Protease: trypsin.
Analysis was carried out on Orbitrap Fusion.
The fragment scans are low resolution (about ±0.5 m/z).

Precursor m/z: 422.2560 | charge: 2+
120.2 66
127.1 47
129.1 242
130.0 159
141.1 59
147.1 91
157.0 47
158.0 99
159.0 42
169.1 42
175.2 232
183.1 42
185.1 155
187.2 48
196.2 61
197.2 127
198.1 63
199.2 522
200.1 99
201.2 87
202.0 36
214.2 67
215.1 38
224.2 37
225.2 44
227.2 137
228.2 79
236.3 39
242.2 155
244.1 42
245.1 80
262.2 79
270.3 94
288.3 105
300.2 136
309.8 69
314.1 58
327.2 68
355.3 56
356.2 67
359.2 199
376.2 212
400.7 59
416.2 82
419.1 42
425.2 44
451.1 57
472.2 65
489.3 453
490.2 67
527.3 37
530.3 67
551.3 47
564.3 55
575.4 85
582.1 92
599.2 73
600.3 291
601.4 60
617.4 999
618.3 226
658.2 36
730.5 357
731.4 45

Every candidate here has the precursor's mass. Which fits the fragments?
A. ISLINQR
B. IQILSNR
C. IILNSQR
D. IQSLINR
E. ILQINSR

E, which is ILQINSR.

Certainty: 99%
Fragment ions:
175.2 y1
199.2 a2
227.2 b2
244.1 y2-H2O
245.1 y2-NH3 or y4²⁺
262.2 y2
327.2 a3
355.3 b3
359.2 y3-NH3
376.2 y3
489.3 y4
490.2 y4+i
564.3 b5-H2O
600.3 y5-NH3
601.4 y5-NH3+i
617.4 y5
618.3 y5+i
730.5 y6
731.4 y6+i